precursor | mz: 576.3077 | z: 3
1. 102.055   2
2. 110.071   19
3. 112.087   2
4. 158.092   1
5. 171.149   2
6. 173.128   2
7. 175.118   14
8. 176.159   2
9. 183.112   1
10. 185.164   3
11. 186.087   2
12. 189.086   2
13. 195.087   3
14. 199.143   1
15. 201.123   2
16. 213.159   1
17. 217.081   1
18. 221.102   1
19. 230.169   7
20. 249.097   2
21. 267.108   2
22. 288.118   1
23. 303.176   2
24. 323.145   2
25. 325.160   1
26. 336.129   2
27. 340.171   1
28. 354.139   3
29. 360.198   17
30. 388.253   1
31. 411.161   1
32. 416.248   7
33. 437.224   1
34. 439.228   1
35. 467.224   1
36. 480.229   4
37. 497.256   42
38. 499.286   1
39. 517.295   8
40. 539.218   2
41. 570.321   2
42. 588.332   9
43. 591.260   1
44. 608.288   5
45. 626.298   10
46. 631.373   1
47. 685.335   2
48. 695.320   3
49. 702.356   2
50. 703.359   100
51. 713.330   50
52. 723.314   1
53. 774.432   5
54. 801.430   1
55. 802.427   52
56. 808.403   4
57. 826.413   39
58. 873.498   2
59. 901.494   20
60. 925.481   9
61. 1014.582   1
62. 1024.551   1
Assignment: [+229.1629]-WTADVVLSEHGQR (99%)
Mods: a TMT 6/10/11-plex tag on the N-terminus | Monoisotopic mass: 1725.9001 Da | Matched intensity: 96% | Bonds covered: 12 of 12 | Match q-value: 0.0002 | Source protein: Actin-related protein 2/3 complex subunit (NEMVEDRAFT_v1g236117, A7SZA7) | Species: Nematostella vectensis | Residues whose order the peaks leave open: none
Explained peaks:
| m/z | ion |
|---|---|
| 703.36 | b4 |
| 802.43 | b5 |
| 713.33 | y6 |
| 497.26 | y4 |
| 826.41 | y7 |
| 901.49 | b6 |
| 110.07 | Imm-H |
| 360.20 | y3 |
| 175.12 | y1 |
| 626.30 | y5 |
| 925.48 | y8 |
| 588.33 | b3 |
| 517.30 | b2 |
| 230.17 | intact tag |
| 416.25 | b1 |
| 608.29 | y5-H2O |
| 774.43 | a5 |
| 480.23 | y4-NH3 |
| 808.40 | y7-H2O |
| 695.32 | y6-H2O |
| 185.16 | VL-CO internal |
| 354.14 | SEH internal |
| 195.09 | HG internal |
| 102.06 | Imm-E |
| 267.11 | EH internal |
| 570.32 | b3-H2O |
| 303.18 | y2 |
| 112.09 | Imm-R-NH3 |
| 186.09 | GQ internal |
| 171.15 | VV-CO internal |
| 873.50 | a6 |
| 336.13 | SEH-H2O internal |
| 323.15 | HGQ internal |
| 249.10 | EH-H2O internal |
| 201.12 | LS internal |
| 189.09 | SE-CO internal |
| 173.13 | LS-CO internal |
| 499.29 | b2-H2O |
| 158.09 | y1-NH3 |
| 388.25 | a1 |
| 411.16 | SEHG internal |
| 467.22 | LSEH internal |
| 1014.58 | b7 |
| 288.12 | TAD internal |
| 1024.55 | y9 |
| 213.16 | VL internal |
| 183.11 | LS-H2O internal |
| 217.08 | SE internal |
| 199.14 | VV internal |

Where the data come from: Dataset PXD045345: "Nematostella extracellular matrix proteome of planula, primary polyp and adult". organism=Nematostella vectensis. Conditions of this sample: material: decellularized mesoglea (extracellular matrix). Digestion of the proteins employed trypsin. Data were collected on Q Exactive.